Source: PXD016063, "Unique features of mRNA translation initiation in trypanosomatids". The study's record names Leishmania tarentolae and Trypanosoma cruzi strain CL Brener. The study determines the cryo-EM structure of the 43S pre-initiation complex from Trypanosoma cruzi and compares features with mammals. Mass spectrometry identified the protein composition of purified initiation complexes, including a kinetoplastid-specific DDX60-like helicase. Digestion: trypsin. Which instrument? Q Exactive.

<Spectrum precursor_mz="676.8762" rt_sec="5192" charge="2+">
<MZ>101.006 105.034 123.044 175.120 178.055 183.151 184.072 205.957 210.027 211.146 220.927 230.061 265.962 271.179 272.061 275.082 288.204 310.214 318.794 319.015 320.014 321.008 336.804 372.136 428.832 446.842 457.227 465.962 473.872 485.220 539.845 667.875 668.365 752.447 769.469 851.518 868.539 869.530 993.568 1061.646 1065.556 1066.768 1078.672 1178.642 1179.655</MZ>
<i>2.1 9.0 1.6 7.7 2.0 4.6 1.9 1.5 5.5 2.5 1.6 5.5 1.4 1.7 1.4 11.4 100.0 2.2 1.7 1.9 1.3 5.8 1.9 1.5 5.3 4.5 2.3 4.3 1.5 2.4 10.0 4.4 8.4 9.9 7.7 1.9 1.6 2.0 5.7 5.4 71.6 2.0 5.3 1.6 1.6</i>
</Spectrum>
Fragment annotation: 175.120 y1, 288.204 y2, 769.469 y6, 868.539 y7, 1078.672 y9, 539.845 y9++, 275.082 b2, 372.136 b3, 485.220 b4, 1065.556 b9, 1178.642 b10, 271.179 y2-NH3, 752.447 y6-NH3, 851.518 y7-NH3, 1061.646 y9-NH3, 457.227 a4, 667.875 prec-H2O++, 668.365 prec-NH3++, 183.151 int. PI-CO, 211.146 int. PI, 310.214 int. PIV, 1179.655 b10 isotope
Peptide: C(cam)NPIVPLRDLR (almost certain, 99%)
PTMs: carbamidomethylation on C1; Calculated monoisotopic mass: 1351.7394 Da; Precursor mass error: -1.2 ppm; Measured neutral mass: 1351.738 Da